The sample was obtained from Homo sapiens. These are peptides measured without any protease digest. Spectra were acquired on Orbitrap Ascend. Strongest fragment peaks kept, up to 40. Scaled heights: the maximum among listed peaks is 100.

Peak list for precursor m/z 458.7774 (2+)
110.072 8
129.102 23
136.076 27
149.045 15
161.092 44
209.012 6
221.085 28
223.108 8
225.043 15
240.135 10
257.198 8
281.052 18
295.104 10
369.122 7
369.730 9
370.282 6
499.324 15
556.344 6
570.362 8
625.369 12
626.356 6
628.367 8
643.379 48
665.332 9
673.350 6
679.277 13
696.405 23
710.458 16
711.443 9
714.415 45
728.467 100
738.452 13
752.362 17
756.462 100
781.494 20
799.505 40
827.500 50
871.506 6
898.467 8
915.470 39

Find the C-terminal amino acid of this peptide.
Alanine, written A.

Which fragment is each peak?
[(161.092, "y2 +AA"), (257.198, "b2 +KK"), (370.282, "b3 +L"), (499.324, "b4 +E"), (556.344, "b5 +G"), (643.379, "b6 +S"), (756.462, "b7 +I"), (827.500, "b8 +A"), (625.369, "b6-H2O"), (626.356, "b6-NH3"), (738.452, "b7-H2O"), (369.730, "b7-H2O 2+"), (728.467, "a7"), (799.505, "a8")]

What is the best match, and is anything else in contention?
#1 KKLEGSIAA: near certain

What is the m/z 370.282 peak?
The ion b3 gives the peak at m/z 370.282; it corresponds to the first 3 residues (KKL), charge 1+.